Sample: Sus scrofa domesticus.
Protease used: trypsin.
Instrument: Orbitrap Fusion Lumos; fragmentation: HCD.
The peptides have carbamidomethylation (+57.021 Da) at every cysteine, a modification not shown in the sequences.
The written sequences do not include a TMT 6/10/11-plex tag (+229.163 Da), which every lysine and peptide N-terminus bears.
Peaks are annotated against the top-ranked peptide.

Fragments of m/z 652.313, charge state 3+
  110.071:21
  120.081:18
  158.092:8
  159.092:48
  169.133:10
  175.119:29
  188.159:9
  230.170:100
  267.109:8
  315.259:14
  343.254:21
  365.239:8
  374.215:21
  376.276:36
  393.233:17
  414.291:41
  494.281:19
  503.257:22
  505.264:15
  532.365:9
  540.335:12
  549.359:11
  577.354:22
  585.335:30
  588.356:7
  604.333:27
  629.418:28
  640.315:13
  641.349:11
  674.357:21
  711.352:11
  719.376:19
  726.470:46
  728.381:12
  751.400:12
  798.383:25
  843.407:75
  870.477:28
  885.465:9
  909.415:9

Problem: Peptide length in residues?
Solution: Length: 15 residues.

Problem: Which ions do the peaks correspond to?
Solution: immonium H at 110.071; immonium F at 120.081; y1-NH3 at 158.092; immonium W at 159.092; y1 at 175.119; tag ion at 230.170; int HE at 267.109; a1 at 365.239; y4 at 374.215; b1 at 393.233; b2 at 494.281; y5 at 503.257; y6 at 640.315; b3 at 641.349; y7 at 711.352; b4 at 728.381; y8 at 798.383; b5 at 843.407; y9-NH3 at 909.415

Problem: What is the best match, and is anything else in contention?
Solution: YTFSDWQSAHEAGAR, 0.99
Likely interfering peptide: M[+15.9949]GAVFM[+15.9949]DAPVSGGVGAAR (3+, m/z 652.00): b3 at 505.264; b4 at 604.333; y8 at 674.357; b5 at 751.400; y10 at 870.477